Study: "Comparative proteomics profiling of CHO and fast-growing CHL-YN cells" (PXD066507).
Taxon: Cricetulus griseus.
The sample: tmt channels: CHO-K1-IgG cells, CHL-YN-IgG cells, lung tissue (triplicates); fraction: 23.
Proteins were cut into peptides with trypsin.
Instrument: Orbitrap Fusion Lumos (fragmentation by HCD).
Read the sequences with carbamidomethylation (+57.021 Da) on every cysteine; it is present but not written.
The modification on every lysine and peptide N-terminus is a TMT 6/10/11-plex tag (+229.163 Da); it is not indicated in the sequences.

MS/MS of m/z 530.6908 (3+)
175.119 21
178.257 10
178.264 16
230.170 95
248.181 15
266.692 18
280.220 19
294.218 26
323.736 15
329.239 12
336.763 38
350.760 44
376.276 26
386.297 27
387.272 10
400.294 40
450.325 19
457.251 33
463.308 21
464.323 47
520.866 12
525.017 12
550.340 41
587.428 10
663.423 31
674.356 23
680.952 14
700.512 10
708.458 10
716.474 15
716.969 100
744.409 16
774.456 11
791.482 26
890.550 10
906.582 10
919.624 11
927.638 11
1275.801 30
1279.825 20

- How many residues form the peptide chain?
  8 residues long.

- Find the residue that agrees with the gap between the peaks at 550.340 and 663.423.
  The difference is 113.083, which corresponds to leucine or isoleucine (L/I), residue mass 113.084.

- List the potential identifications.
  KLVQLSSK (confidence 99%)

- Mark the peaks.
  tag ion: 230.170
b1^2: 294.218
b2^2: 350.760
y1: 376.276
b3^2: 400.294
y2: 463.308
b4^2: 464.323
b5^2: 520.866
precursor-NH3^3: 525.017
y3: 550.340
b1: 587.428
y4: 663.423
b2: 700.512
y5-NH3: 774.456
y5: 791.482
y6: 890.550
b4: 927.638